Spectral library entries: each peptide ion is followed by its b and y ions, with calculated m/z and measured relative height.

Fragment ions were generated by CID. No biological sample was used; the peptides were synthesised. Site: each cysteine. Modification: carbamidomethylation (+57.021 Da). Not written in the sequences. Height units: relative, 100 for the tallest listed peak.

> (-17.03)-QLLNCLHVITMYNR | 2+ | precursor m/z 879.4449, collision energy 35
289.162  2% [y2+], 338.207  4% [b3+], 452.250  20% [b4+], 517.266  4% [y8++], 573.808  1% [y9++], 583.266  20% [y4+]
612.281  34% [b5+], 653.823  4% [y10++], 684.313  70% [y5+], 710.845  16% [y11++], 725.365  2% [b6+], 735.368  2% [b12++]
767.387  8% [y12++], 792.389  2% [b13++], 797.397  100% [y6+], 823.929  3% [y13++], 862.424  61% [b7+], 896.466  61% [y7+]
961.492  53% [b8+], 1033.525  85% [y8+], 1074.576  41% [b9+], 1146.609  22% [y9+], 1175.624  6% [b10+], 1306.665  10% [b11+]
1420.682  2% [y11+], 1469.728  5% [b12+], 1583.771  3% [b13+]

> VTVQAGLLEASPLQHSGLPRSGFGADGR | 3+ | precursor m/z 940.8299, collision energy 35
311.651  2% [y6++], 428.250  2% [b4+], 499.287  3% [b5+], 510.254  6% [y10++], 556.309  2% [b6+], 566.797  2% [y11++]
595.307  3% [y12++], 638.823  7% [y13++], 669.393  6% [b7+], 707.353  9% [y14++], 766.348  2% [y8+], 771.382  5% [y15++]
772.925  1% [b15++], 782.477  5% [b8+], 827.924  3% [y16++], 876.450  56% [y17++], 901.494  1% [b18++], 911.520  8% [b9+]
919.966  71% [y18++], 922.449  6% [y9+], 955.485  60% [y19++], 982.557  4% [b10+], 1020.006  98% [y20++], 1069.589  2% [b11+]
1071.587  2% [b21++], 1076.548  99% [y21++], 1100.098  1% [b22++], 1132.586  2% [y11+], 1133.090  26% [y22++], 1161.601  100% [y23++]
1166.642  1% [b12+], 1189.607  6% [y12+], 1197.120  60% [y24++], 1202.143  1% [b24++], 1237.661  1% [b25++], 1261.149  21% [y25++]
1295.175  40% [b26++], 1310.683  11% [y26++], 1407.784  1% [b14+]

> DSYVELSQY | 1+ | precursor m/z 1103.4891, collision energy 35
366.130  4% [b3+], 397.172  2% [y3+], 465.198  7% [b4+], 510.256  10% [y4+], 594.241  25% [b5+], 639.298  14% [y5+]
707.325  100% [b6+], 738.367  8% [y6+], 794.357  71% [b7+], 901.430  5% [y7+], 922.415  86% [b8+]

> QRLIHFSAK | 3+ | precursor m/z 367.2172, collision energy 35
147.113  18% [y1+], 285.167  5% [b2+], 295.158  50% [y5++], 305.182  23% [y3+], 324.701  95% [b5++], 398.251  50% [b3+]
441.751  50% [b7++], 452.250  100% [y4+], 477.269  45% [b8++], 486.293  50% [y8++], 511.335  55% [b4+], 589.309  14% [y5+]
648.394  14% [b5+]

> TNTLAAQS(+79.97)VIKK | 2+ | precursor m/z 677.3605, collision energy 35
216.098  21% [b2+], 275.208  35% [y2+], 317.146  37% [b3+], 388.292  30% [y3+], 391.712  4% [y6++], 427.231  7% [y7++]
430.230  5% [b4+], 462.749  7% [y8++], 487.360  42% [y4+], 501.267  25% [b5+], 519.291  29% [y9++], 569.815  87% [y10++]
572.304  16% [b6+], 604.308  34% [b11++], 626.837  73% [y11++], 654.359  100% [y5+], 700.362  5% [b7+], 782.417  10% [y6+]
853.454  82% [y7+], 867.361  3% [b8+], 924.491  99% [y8+], 966.429  10% [b9+], 1037.575  38% [y9+], 1079.513  12% [b10+]
1138.623  14% [y10+], 1207.608  15% [b11+]